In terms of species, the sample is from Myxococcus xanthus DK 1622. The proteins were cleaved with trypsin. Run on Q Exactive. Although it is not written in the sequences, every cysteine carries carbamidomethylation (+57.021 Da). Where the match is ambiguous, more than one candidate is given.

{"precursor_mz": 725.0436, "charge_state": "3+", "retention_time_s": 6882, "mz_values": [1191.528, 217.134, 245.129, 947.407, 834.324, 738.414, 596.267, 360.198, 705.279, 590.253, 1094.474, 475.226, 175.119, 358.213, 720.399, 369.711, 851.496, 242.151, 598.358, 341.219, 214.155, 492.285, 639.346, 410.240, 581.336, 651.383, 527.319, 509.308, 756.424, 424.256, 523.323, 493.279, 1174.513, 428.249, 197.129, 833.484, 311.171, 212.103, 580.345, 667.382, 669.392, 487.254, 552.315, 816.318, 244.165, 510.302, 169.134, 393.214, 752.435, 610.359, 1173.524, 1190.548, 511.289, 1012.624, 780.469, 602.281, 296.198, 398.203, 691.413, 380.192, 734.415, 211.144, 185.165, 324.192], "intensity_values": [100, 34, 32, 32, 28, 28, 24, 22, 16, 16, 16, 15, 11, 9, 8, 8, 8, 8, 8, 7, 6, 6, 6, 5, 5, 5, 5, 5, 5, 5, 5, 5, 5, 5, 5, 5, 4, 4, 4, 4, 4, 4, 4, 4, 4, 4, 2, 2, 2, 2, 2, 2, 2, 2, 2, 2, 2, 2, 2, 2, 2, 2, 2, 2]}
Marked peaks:
* 175.119 = y1 +R
* 360.198 = y3 +AN
* 475.226 = y4 +D
* 590.253 = y5 +D
* 705.279 = y6 +N[+0.9840]
* 834.324 = y7 +E
* 947.407 = y8 +L
* 1094.474 = y9 +F
* 1191.528 = y10 +P
* 596.267 = y10++
* 242.151 = b2 +QL
* 341.219 = b3 +V
* 428.249 = b4 +S
* 527.319 = b5 +V
* 598.358 = b6 +A
* 669.392 = b7 +A
* 756.424 = b8 +S
* 816.318 = y7-H2O
* 1173.524 = y10-H2O
* 1174.513 = y10-NH3
* 324.192 = b3-NH3
* 410.240 = b4-H2O
* 509.308 = b5-H2O
* 580.345 = b6-H2O
* 581.336 = b6-NH3
* 651.383 = b7-H2O
* 738.414 = b8-H2O
* 851.496 = b9-H2O
* 214.155 = a2
* 211.144 = IP internal
* 217.134 = PF-CO internal
* 245.129 = PF internal
* 358.213 = IPF internal
* 487.254 = PFLE internal
* 602.281 = PFLEN[+0.9840] internal
Best hit: QLVSVAASLIPFLEN[+0.9840]DDANR
Chance of being right: 99%
Modifications: deamidation on N15 | Calculated monoisotopic mass: 2172.1063 Da | Error: +1.2 ppm | Explained intensity: 83% | Cleavages seen: 16 of 19 | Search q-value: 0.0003 | Taxon: Myxococcus xanthus